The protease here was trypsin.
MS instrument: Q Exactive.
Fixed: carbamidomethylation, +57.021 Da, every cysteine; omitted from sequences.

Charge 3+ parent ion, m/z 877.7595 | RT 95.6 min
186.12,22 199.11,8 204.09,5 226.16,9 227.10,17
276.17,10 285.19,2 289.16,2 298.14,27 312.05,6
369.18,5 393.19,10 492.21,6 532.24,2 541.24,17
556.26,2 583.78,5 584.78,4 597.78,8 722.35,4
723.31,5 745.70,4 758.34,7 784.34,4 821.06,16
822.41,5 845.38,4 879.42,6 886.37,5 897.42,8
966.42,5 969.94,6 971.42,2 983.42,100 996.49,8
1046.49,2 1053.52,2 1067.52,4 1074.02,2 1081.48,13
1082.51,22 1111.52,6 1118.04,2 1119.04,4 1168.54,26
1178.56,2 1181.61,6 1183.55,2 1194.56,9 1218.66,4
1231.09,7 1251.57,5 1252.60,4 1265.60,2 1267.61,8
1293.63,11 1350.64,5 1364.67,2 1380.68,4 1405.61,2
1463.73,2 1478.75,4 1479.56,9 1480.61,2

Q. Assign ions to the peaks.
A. y3 +MSR = 393.19; y6 +SQD = 723.31; y7 +Y = 886.37; y8 +P = 983.42; y8++ = 492.21; y9 +K = 1111.52; y9++ = 556.26; y10 +G = 1168.54; y10++ = 584.78; y11 +V = 1267.61; y12 +L = 1380.68; y18++ = 969.94; y20++ +PK = 1082.51; y21++ +A = 1118.04; y23++ +PE = 1231.09; y23+++ = 821.06; b13 = 1251.57; b14 +L = 1364.67; b15 +V = 1463.73; y20-NH3++ = 1074.02; b21-H2O++ = 1053.52; internal KG = 186.12; internal PE-CO = 199.11; internal PK = 226.16; internal PE = 227.10; internal VGK = 285.19; internal PEA = 298.14

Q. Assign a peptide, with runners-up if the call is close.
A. AVPEAPKGGEAEDLVGKPYSQDMSR, firm, 99%